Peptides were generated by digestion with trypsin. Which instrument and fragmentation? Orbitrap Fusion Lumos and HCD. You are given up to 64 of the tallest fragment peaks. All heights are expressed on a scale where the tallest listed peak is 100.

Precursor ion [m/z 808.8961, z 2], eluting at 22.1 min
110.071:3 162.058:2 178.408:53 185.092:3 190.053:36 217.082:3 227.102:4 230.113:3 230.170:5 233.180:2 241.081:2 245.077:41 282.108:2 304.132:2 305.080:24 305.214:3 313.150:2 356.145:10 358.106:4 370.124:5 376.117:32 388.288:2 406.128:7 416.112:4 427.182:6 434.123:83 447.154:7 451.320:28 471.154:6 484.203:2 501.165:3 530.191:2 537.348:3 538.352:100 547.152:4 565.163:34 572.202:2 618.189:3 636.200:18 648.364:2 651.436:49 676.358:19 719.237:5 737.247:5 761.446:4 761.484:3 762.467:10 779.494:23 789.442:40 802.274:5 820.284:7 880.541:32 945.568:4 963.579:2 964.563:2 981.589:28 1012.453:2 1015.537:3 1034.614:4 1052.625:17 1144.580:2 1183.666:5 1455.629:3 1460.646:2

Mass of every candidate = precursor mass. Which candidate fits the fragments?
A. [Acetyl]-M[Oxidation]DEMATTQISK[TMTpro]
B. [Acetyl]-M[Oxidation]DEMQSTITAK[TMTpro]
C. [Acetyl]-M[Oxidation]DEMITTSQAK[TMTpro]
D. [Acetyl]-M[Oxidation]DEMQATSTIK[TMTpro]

Candidate A.

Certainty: 99%
Assignments: 538.352 (y2); 434.123 (b3); 651.436 (y3); 245.077 (int DE); 190.053 (b1); 565.163 (b4); 376.117 (int DEM); 880.541 (y5); 451.320 (y1); 981.589 (y6); 305.080 (b2); 779.494 (y4); 636.200 (b5); 1052.625 (y7); 762.467 (y4-NH3); 406.128 (a3); 820.284 (b7-H2O); 447.154 (int DEMA); 737.247 (b6); 1183.666 (y8); 719.237 (b6-H2O); 370.124 (b3-CH4SO); 547.152 (b4-H2O); 358.106 (int DEM-H2O); 1034.614 (y7-H2O); 416.112 (b3-H2O); 501.165 (b4-CH4SO); 305.214 (tag ion); 761.484 (y4-H2O); 230.113 (int TQ); 618.189 (b5-H2O); 217.082 (int DE-CO); 964.563 (y6-NH3); 963.579 (y6-H2O); 572.202 (b5-CH4SO); 162.058 (a1); 241.081 (b2-CH4SO); 304.132 (int MAT)